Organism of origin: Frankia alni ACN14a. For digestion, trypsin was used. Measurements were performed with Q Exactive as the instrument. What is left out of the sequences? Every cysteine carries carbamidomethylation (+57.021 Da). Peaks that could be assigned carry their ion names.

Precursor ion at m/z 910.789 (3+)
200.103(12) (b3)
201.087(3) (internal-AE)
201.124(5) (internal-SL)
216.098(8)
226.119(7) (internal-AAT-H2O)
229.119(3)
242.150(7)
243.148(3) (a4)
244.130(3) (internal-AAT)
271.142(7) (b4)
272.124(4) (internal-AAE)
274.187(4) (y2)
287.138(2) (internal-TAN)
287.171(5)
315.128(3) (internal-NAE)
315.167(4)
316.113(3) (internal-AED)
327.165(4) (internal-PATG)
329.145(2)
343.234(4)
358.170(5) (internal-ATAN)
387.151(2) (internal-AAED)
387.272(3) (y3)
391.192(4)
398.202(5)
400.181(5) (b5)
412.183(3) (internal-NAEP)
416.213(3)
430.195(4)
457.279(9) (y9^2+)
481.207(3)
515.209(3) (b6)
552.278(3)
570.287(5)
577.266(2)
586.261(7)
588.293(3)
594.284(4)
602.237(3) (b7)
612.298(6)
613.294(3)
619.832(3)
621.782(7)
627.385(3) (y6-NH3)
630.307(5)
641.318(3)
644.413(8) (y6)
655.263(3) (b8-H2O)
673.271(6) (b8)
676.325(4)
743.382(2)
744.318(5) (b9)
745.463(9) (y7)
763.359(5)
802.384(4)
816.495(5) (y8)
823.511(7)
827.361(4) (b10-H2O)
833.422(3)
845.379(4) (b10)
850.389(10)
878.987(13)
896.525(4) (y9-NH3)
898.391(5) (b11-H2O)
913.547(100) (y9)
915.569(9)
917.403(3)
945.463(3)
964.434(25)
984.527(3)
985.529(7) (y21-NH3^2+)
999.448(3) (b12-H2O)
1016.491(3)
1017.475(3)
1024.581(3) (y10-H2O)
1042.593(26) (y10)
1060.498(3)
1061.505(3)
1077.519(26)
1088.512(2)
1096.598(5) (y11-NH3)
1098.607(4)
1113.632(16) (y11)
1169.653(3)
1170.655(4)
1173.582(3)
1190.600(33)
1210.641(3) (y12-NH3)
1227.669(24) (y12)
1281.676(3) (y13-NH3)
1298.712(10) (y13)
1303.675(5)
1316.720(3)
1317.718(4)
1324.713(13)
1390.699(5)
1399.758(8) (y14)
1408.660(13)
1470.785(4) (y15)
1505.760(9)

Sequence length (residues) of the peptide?
30 residues in total.

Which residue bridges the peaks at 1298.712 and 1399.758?
The distance between the peaks is 101.046, which fits the residue mass of threonine (T), 101.048.

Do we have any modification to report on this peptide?
Negative.

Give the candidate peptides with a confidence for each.
GAAAEDSAATATATAATANAEPATGSLLVR
Match probability: 99%
Further peaks fit a co-eluting peptide: SAGVDSIILNSSGEVSER (2+, m/z 910.45): 216.098: b3 | 315.167: b4 | 391.192: y3 | 430.195: b5 | 630.307: b7 | 676.325: y6 | 763.359: y7 | 850.389: y8 | 964.434: y9 | 1077.519: y10 | 1190.600: y11